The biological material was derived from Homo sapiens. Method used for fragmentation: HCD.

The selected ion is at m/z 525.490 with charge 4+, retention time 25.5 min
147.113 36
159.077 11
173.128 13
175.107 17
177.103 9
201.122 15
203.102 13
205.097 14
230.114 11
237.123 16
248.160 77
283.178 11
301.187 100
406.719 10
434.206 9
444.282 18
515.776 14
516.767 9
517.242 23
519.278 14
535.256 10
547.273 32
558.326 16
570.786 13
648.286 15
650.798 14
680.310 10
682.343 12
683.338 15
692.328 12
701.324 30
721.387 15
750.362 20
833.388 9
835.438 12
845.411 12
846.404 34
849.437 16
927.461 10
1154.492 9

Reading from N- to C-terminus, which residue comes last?
Lysine (K)

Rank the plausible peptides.
  FGTQTYTC(cam)NVDHKPSN(deam)TK (high)

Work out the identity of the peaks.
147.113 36 y1
159.077 11 internal GT
173.128 13 unassigned
175.107 17 unassigned
177.103 9 a2
201.122 15 unassigned
203.102 13 unassigned
205.097 14 b2
230.114 11 internal TQ
237.123 16 unassigned
248.160 77 y2
283.178 11 unassigned
301.187 100 unassigned
406.719 10 y7^2+
434.206 9 b4
444.282 18 unassigned
515.776 14 unassigned
516.767 9 unassigned
517.242 23 b5-18
519.278 14 unassigned
535.256 10 b5
547.273 32 y5
558.326 16 unassigned
570.786 13 y10^2+
648.286 15 unassigned
650.798 14 y11^2+
680.310 10 b6-18
682.343 12 unassigned
683.338 15 unassigned
692.328 12 y12-18^2+
701.324 30 y12^2+
721.387 15 unassigned
750.362 20 unassigned
833.388 9 y14^2+
835.438 12 unassigned
845.411 12 unassigned
846.404 34 unassigned
849.437 16 unassigned
927.461 10 y8
1154.492 9 b10-18

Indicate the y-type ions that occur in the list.
y1, y2, y5, y7, y8, y10, y11, y12 and y14.